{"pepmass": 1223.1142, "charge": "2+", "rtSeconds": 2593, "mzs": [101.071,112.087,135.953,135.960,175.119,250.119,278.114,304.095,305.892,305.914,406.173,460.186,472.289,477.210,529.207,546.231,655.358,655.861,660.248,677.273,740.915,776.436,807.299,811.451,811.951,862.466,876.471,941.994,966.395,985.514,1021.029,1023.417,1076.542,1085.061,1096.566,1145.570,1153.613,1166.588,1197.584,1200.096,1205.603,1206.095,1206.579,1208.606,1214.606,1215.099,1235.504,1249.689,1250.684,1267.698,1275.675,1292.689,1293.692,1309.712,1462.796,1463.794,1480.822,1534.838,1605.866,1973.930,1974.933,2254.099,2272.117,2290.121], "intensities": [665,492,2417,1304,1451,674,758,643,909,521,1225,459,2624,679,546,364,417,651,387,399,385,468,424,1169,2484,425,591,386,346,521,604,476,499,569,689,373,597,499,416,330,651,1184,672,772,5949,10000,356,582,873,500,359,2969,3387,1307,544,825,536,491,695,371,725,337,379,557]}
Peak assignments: 175.119 = y1 +R, 472.289 = y4 +PLS, 1309.712 = y12, 655.358 = y12++, 811.451 = y16++, 278.114 = b2 +NY, 406.173 = b3 +Q, 477.210 = b4 +A, 966.395 = b9, 1023.417 = b10 +G, 1973.930 = b19, 862.466 = y8-NH3, 1096.566 = y10-NH3, 1292.689 = y12-NH3, 1462.796 = y14-NH3, 460.186 = b4-NH3, 546.231 = b5-H2O, 677.273 = b6-H2O, 807.299 = b7-NH3, 250.119 = a2, 1214.606 = p-NH3++, 101.071 = imm(Q), 112.087 = imm(R-NH3), 655.861 = y12++ 13C, 1215.099 = p-NH3++ 13C, 1293.692 = y12-NH3 13C, 1463.794 = y14-NH3 13C, 1974.933 = b19 13C
Interpretation: NYQASMEAAGIPVSFGGHRPLSR
Certainty: very likely
PTMs: none
Calculated monoisotopic mass: 2444.2019 Da
Bond coverage: 9 of 22
Protein match: Histone deacetylase 4 (HDAC4, P56524)
Location: 607-629
Observed mass: 2444.214 Da

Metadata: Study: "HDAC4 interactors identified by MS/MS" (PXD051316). Species sampled: Homo sapiens. The study investigates how HDAC4 forms a complex with HDAC1/HDAC2 to deacetylate H2BK120 and support homologous recombination DNA repair, and how HDAC4 degradation contributes to senescence. For interactor discovery, GFP-tagged HDAC4 was pulled down from leiomyosarcoma cell lysates with GFP-Trap beads (V5-Trap beads as control) and the co-purified proteins were identified by LC-MS/MS. Recorded for this sample: strain: SK-LMS-1; material: cell lysate; genotype: HDAC4-GFP expression; treatment: HDAC4-GFP pull-down (GFP-Trap beads); extract: immunoprecipitate, in-gel trypsin digest; method: nano LC-MS/MS, Top20 data-dependent acquisition. The protease used was trypsin. Tandem mass spectra were obtained by HCD.